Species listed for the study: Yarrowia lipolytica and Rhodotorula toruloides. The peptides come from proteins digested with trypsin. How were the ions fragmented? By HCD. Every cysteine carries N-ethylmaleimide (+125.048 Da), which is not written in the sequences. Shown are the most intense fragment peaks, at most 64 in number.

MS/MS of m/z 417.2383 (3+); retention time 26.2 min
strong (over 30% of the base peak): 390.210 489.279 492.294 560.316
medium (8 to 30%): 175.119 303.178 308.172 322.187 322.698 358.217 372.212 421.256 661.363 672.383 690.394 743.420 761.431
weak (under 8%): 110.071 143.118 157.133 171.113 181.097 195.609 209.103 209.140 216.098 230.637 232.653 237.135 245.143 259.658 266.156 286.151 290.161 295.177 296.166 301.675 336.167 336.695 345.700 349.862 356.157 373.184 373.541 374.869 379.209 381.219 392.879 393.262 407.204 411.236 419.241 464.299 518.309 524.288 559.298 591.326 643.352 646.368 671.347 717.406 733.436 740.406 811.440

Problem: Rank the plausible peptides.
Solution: {"LAHVAPTAVSQR": "99%"}

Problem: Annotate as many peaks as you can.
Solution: 390.210 y3, 489.279 y4, 492.294 b5, 560.316 y5, 761.431 b8, 322.187 b3, 421.256 b4, 672.383 b7-H2O, 175.119 y1, 661.363 y6, 743.420 b8-H2O, 303.178 y2, 372.212 b8-H2O 2+, 308.172 int(AHV), 690.394 b7, 379.209 int(AHVA), 110.071 Imm-H, 464.299 a5, 336.695 b7-H2O 2+, 373.184 y3-NH3, 295.177 b6 2+, 237.135 int(HV), 811.440 y8-H2O, 143.118 int(VA-CO), 411.236 precursor-H2O 3+, 216.098 int(SQ), 245.143 y4 2+, 740.406 y7-H2O, 286.151 y2-NH3, 209.140 int(HV-CO), 345.700 b7 2+, 209.103 int(AH), 171.113 int(VA), 157.133 a2, 393.262 a4, 381.219 b8 2+, 733.436 a8, 524.288 y10-H2O 2+, 643.352 y6-H2O, 195.609 y3 2+

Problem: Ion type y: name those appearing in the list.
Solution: y1, y2, y3, y4, y5 and y6.

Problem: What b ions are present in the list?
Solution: b3, b4, b5, b6, b7 and b8.

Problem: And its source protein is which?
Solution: RHTO0S33e00408g1_1 (RHTO0S_33e00408g, A0A061BRU9, Rhodotorula toruloides), residues 1193 to 1204 (shared; other genes: 1).